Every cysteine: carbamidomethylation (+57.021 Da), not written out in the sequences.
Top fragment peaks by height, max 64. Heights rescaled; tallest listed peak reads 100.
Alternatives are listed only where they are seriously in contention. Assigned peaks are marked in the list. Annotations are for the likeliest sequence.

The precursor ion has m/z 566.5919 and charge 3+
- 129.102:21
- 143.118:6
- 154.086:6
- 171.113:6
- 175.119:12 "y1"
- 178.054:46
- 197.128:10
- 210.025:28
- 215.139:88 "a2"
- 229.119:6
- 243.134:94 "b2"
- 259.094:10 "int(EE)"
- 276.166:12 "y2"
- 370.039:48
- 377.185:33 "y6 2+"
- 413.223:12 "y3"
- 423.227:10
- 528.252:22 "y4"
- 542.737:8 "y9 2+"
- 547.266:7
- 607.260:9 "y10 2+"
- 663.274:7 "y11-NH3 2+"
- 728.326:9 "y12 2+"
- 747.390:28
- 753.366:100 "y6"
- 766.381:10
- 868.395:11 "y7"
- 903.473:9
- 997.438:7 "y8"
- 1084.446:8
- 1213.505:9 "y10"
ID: IELEESEDPQDHTR (0.99)
Mods: none
Elemental formula: C69H108N20O30
Calculated mass: 1696.7540 Da
Precursor error: -0.1 ppm
Intensity explained: 64%
Source protein: ATP-dependent DNA helicase (RAM_04075, A0A9R0NRL6)
Residues: 523-536
Protein's organism: Amycolatopsis mediterranei
Precursor neutral mass: 1696.754 Da
Order not shown by the fragments: I1-E2, L3-E4, P9-Q10

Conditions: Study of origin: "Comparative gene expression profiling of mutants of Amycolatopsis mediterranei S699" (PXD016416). In terms of species, the sample is from Amycolatopsis mediterranei S699. Conditions of this sample: material: cells. The proteins underwent trypsin digestion. Measured on Q Exactive.